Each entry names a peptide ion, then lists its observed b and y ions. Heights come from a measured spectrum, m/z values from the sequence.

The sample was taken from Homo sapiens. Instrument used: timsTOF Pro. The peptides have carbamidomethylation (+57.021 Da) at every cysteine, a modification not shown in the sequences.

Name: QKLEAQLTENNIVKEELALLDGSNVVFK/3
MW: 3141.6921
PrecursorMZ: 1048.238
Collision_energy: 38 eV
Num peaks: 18
294.181 65 y2
370.245 48 b3
393.250 88 y3
492.318 45 y4
499.287 15 b4
693.393 15 y6
750.414 80 y7
767.412 100 y14^2
805.449 43 b14^2
865.441 34 y8
869.970 32 b15^2
934.492 20 b16^2
978.525 69 y9
991.034 32 b17^2
1091.609 75 y10
1139.636 72 b20^2
1162.647 18 y11
1425.266 18 b26^2

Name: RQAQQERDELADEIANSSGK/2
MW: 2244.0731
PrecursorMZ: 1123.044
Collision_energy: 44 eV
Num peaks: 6
612.321 59 b5
676.362 100 y7
741.364 28 b6
805.405 54 y8
1012.492 64 b8
1233.596 59 y12

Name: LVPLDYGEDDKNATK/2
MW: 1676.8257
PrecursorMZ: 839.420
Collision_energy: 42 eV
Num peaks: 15
248.160 50 y2
310.213 100 b3
319.198 30 y3
433.241 34 y4
561.336 48 y5
676.362 29 y6
701.387 34 b6
791.389 35 y7
920.432 45 y8
977.453 38 y9
1140.517 40 y10
1245.600 32 b11
1255.544 18 y11
1368.628 9 y12
1465.681 40 y13

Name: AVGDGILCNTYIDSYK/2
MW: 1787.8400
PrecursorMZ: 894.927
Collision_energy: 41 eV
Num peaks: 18
310.176 15 y2
343.161 45 b4
397.208 84 y3
400.183 31 b5
512.235 70 y4
513.267 100 b6
625.319 23 y5
626.351 27 b7
786.381 24 b8
788.383 23 y6
889.430 13 y7
1003.473 28 y8
1163.504 30 y9
1164.535 33 b11
1276.588 13 y10
1277.620 12 b12
1389.672 7 y11
1392.646 13 b13

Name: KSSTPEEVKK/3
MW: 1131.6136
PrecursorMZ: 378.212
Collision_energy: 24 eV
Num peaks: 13
275.208 100 y2
303.166 30 b3
316.684 77 y5^2
374.276 48 y3
404.214 54 b4
415.735 26 y7^2
459.251 53 y8^2
501.267 37 b5
503.319 55 y4
630.309 57 b6
632.361 36 y5
729.414 10 y6
830.462 30 y7

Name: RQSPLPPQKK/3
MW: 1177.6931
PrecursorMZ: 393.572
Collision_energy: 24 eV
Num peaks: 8
275.208 18 y2
285.167 42 b2
372.199 100 b3
403.266 18 y3
500.319 36 y4
582.336 79 b5
597.372 34 y5
710.456 8 y6

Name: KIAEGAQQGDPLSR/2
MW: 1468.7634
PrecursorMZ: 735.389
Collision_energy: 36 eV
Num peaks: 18
242.186 58 b2
262.151 100 y2
313.223 69 b3
442.266 66 b4
472.288 93 y4
499.287 65 b5
570.325 55 b6
587.315 14 y5
644.336 84 y6
698.383 41 b7
772.395 88 y7
900.453 66 y8
971.490 30 y9
998.490 73 b10
1028.512 16 y10
1157.555 81 y11
1228.592 76 y12
1341.676 86 y13

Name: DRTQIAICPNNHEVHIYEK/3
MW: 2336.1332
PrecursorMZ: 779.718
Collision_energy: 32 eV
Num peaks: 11
439.219 60 y3
527.769 64 y8^2
685.363 75 b6
690.339 51 y11^2
710.841 43 b12^2
775.362 100 b13^2
798.447 60 b7
893.426 58 b15^2
917.473 81 y7
1054.532 25 y8
1055.530 19 b9

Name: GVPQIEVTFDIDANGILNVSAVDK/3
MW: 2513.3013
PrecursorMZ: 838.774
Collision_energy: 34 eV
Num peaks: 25
262.140 70 y2
361.208 83 y3
382.208 31 b4
432.245 96 y4
479.782 62 y9^2
495.293 50 b5
519.277 90 y5
565.314 100 y11^2
600.833 65 y12^2
618.346 15 y6
624.335 49 b6
658.346 76 y13^2
714.888 45 y14^2
723.404 14 b7
732.389 76 y7
772.402 54 y15^2
845.473 85 y8
896.460 15 y17^2
958.557 50 y9
971.520 38 b9
1015.578 62 y10
1067.057 62 y20^2
1086.547 49 b10
1129.621 50 y11
1179.613 61 y22^2